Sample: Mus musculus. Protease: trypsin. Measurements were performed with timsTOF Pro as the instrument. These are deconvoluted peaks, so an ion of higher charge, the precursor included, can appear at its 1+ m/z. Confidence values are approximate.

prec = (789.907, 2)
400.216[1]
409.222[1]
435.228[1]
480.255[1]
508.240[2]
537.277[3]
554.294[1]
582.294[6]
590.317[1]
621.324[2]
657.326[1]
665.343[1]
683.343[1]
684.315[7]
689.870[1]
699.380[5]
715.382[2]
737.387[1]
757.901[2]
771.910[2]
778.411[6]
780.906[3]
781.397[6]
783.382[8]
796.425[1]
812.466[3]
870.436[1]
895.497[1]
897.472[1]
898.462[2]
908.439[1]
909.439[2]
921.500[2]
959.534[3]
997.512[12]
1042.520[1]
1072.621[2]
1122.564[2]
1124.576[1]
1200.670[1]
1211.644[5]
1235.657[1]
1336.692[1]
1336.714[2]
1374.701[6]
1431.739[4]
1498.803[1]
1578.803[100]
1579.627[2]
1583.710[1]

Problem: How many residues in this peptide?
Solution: 13 residues.

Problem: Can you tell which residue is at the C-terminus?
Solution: Arginine, written R.

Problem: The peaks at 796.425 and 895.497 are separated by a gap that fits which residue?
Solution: A gap of 99.072 fits valine (V), residue mass 99.068.

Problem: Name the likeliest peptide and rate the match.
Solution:
1) FGYK[hydroxyisobutyryl]TIVM[Oxidation]GASFR, probability 0.90

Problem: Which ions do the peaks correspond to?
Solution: {"y3": 409.222, "y4": 480.255, "y5": 537.277, "a4": 554.294, "b4": 582.294, "b5": 683.343, "y6": 684.315, "parent-64^2": 757.901, "b6-18": 778.411, "parent-18^2": 780.906, "parent-17^2": 781.397, "y7": 783.382, "b6": 796.425, "b7": 895.497, "y9": 997.512, "b8": 1042.520, "y10": 1211.644, "y11": 1374.701, "y12": 1431.739, "parent": 1578.803}

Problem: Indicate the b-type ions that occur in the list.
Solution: b4, b5, b6, b7 and b8.